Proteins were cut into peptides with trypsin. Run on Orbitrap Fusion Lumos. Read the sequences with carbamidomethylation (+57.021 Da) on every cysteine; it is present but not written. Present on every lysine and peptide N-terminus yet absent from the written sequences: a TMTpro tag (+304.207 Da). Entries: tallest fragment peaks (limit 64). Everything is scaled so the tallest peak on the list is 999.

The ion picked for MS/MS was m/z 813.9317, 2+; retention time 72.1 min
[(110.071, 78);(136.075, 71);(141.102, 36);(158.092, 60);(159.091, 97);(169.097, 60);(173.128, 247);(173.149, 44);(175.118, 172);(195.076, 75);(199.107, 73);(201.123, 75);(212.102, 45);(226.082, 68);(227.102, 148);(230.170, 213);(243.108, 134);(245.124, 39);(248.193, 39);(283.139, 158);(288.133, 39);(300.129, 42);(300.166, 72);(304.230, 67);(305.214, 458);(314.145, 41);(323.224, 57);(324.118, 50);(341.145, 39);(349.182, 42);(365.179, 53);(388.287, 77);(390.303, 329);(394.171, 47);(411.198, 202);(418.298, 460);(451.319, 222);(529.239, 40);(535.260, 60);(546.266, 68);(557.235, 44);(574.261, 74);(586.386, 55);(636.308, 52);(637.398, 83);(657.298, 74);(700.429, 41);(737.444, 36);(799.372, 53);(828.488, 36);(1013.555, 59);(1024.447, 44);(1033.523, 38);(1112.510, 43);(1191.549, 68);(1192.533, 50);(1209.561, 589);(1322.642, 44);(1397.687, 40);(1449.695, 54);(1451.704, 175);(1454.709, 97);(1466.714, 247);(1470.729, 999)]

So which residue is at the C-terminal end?
It is arginine (R).

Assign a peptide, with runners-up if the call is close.
LPANQYTWSSR
Probability: 99%
Alternative assignments: -

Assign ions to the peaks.
m/z 1209.561: y10
m/z 418.298: b1
m/z 305.214: tag ion
m/z 390.303: a1
m/z 411.198: int. PANQ
m/z 175.118: y1
m/z 283.139: int. PAN
m/z 159.091: imm W
m/z 574.261: int. PANQY
m/z 136.075: imm Y
m/z 1191.549: y10-H2O
m/z 535.260: y4
m/z 158.092: y1-NH3
m/z 586.386: b3
m/z 799.372: y6
m/z 636.308: y5
m/z 1192.533: y10-NH3
m/z 1024.447: y8-NH3
m/z 1112.510: y9
m/z 349.182: y3
m/z 700.429: b4
m/z 314.145: int. ANQ
m/z 245.124: y2-NH3
m/z 828.488: b5

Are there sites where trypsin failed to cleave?
Missed cleavages: none.

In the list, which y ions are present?
y1, y3, y4, y5, y6, y9 and y10.